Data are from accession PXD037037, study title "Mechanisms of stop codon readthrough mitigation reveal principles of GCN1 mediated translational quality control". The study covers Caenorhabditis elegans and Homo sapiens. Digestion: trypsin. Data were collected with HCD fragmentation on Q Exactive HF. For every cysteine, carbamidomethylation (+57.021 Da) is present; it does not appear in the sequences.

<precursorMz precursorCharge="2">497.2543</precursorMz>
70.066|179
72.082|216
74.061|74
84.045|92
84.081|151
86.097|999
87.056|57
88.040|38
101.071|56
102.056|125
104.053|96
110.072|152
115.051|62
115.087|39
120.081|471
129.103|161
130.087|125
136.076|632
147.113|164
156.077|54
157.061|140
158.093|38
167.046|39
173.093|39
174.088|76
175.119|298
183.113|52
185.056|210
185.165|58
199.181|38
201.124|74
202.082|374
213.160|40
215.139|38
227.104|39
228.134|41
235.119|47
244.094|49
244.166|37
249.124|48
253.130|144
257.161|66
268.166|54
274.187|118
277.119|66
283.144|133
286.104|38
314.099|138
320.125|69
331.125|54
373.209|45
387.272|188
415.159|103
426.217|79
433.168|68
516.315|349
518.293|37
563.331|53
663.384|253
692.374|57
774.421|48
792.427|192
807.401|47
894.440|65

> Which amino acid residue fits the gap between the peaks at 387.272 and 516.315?
gap=129.043; residue=glutamate (E); residue mass=129.043

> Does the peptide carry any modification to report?
No reportable modification.

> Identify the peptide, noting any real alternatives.
SNEFEIVR 0.99

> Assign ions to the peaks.
imm V = 72.082, imm E-H2O = 84.045, imm L/I = 86.097, imm N = 87.056, imm E = 102.056, imm F = 120.081, y1-NH3 = 158.093, a2 = 174.088, y1 = 175.119, b2-NH3 = 185.056, internal-IV-CO = 185.165, b2 = 202.082, internal-IV = 213.160, internal-NE = 244.094, internal-EF-CO = 249.124, y2-NH3 = 257.161, y2 = 274.187, internal-EF = 277.119, b3-NH3 = 314.099, b3 = 331.125, y3 = 387.272, y4 = 516.315, y5 = 663.384, y6-H2O = 774.421, y6 = 792.427